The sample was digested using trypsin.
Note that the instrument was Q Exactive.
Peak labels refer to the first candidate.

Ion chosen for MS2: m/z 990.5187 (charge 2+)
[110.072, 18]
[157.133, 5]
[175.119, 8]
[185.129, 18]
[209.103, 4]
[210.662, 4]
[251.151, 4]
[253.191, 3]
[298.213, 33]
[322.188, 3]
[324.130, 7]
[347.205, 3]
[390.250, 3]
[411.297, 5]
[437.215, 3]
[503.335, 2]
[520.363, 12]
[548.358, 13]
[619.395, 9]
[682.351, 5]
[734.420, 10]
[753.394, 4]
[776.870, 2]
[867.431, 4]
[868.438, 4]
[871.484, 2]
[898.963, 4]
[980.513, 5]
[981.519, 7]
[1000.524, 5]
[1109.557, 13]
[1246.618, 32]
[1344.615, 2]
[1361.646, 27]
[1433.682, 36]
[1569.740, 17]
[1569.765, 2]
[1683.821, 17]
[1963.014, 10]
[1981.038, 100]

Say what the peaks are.
175.119 y1 +R, 347.205 y3 +TA, 682.351 y6 +STF, 753.394 y7 +A, 867.431 y8 +N, 980.513 y9 +L, 1109.557 y10 +E, 1246.618 y11 +H, 1361.646 y12 +D, 1569.740 y14 +HA, 185.129 b2 +AL, 298.213 b3 +I, 411.297 b4 +L, 548.358 b5 +H, 619.395 b6 +A, 734.420 b7 +D, 871.484 b8 +H, 1000.524 b9 +E, 1344.615 y12-NH3, 776.870 y14-NH3^2+, 157.133 a2, 520.363 a5, 981.519 prec-H2O^2+, 209.103 internal HA, 251.151 internal LH, 322.188 internal LHA, 324.130 internal HAD, 437.215 internal LHAD, 110.072 immonium H

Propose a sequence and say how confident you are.
ALILHADHELNASTFTAR (confidence 0.99)

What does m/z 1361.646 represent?
The signal at m/z 1361.646 is annotated y12: the last 12 residues (DHELNASTFTAR), charge 1+.